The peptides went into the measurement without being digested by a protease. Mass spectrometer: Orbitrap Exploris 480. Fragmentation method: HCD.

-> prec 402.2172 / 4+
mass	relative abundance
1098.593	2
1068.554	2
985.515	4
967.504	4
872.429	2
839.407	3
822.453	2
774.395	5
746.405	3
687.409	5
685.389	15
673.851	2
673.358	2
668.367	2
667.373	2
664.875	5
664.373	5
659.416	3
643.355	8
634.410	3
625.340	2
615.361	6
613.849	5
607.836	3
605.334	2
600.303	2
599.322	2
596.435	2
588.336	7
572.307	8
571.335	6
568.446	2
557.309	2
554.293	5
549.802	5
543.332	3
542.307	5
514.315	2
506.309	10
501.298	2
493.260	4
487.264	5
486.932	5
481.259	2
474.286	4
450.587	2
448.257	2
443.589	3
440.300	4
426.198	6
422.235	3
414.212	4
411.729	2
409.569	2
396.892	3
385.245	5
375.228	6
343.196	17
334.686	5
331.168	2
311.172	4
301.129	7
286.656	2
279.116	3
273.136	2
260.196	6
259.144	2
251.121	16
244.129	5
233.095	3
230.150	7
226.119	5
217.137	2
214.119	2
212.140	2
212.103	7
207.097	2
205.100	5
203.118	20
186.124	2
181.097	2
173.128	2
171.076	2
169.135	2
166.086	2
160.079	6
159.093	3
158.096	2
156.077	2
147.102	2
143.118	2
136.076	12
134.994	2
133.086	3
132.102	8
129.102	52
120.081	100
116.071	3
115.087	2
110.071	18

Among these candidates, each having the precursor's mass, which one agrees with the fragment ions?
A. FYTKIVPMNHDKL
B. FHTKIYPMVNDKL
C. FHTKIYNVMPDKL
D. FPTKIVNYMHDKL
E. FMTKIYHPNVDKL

FMTKIYHPNVDKL, listed as E.

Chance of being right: 99%
Fragment ions:
110.071: imm. H
120.081: imm. F
132.102: y1
136.076: imm. Y
186.124: int. NV-CO
205.100: int. MT-CO
212.103: int. PN
212.140: int. TK-H2O
214.119: int. NV
230.150: int. TK
233.095: int. MT
244.129: int. DK
251.121: a2
260.196: y2
273.136: int. YH-CO
279.116: b2
301.129: int. YH
311.172: b5++
334.686: y6-NH3++
343.196: y6++
375.228: y3
409.569: y10+++
411.729: y7++
414.212: int. IYH
426.198: int. PNVD
486.932: y12+++
487.264: y12+++ isotope
493.260: y8++
542.307: int. KIYH
549.802: y9++
554.293: int. PNVDK
588.336: y5
605.334: y10-NH3++
613.849: y10++
664.373: y11++
664.875: y11++ isotope
667.373: y6-H2O
668.367: y6-NH3
685.389: y6
822.453: y7
967.504: y8-H2O
985.515: y8
1098.593: y9